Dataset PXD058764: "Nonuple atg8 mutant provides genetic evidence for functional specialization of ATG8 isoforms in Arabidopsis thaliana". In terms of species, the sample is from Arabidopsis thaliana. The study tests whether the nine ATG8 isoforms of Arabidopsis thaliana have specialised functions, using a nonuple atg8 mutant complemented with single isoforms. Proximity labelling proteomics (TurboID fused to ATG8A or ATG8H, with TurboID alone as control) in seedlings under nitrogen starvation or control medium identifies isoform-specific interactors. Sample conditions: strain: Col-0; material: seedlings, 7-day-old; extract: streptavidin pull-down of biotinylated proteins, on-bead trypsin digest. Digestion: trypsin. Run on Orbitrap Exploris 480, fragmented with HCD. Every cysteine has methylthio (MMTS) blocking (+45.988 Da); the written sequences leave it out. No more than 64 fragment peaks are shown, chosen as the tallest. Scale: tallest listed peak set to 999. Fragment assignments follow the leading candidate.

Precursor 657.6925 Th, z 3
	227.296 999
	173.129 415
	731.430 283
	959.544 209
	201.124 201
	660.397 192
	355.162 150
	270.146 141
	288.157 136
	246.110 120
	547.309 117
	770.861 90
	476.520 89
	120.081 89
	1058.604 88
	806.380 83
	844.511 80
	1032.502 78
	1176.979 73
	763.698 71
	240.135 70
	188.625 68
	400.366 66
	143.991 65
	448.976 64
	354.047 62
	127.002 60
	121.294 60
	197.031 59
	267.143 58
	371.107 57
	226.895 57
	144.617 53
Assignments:
ion	m/z
y3^2+	173.129
b2	201.124
internal PAA	240.135
b3-H2O	270.146
b3	288.157
internal PAAD	355.162
y5	547.309
y6	660.397
y7	731.430
y8	844.511
y9	959.544
y10	1058.604
Best hit: SLSISPAADAVDLALDSVVK (confidence 0.90)
Mods: none | Theoretical neutral mass: 1970.0572 Da | Precursor mass error: -0.8 ppm | Intensity explained: 46% | Cleavages seen: 9 of 19 | Neutral mass: 1970.056 Da